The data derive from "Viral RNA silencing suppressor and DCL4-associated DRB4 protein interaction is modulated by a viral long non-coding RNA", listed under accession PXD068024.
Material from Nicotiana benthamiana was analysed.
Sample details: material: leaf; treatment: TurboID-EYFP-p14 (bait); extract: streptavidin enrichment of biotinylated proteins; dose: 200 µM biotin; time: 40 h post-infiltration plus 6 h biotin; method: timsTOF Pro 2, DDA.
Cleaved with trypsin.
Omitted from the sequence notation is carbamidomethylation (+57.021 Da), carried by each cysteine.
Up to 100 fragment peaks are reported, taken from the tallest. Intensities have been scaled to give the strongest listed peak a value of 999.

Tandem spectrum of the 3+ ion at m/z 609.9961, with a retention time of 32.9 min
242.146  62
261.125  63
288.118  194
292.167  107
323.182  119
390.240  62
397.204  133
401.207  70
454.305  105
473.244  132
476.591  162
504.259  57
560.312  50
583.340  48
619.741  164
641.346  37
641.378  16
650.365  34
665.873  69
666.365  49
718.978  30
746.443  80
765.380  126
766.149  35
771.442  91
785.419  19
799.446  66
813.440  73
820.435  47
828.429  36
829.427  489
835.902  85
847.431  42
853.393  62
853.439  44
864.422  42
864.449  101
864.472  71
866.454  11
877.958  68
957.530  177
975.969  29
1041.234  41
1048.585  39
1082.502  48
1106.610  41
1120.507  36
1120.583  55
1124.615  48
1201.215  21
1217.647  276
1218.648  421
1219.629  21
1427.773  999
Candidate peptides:
1) TGEIPIPYKPDIDLEK [0.99]
Monoisotopic mass: 1826.9666 Da | Error: -0.1 ppm | Intensity explained: 49% | Observed mass: 1826.966 Da | Order not shown by the fragments: T1-E3, P10-I12, D13-K16
What each peak is:
261.125,internal PY
288.118,b3
292.167,internal YK
397.204,internal GEIP
401.207,b4
504.259,y4
665.873,y11^2+
829.427,y7
853.439,b8-H2O
957.530,y8
1120.583,y9
1217.647,y10
1427.773,y12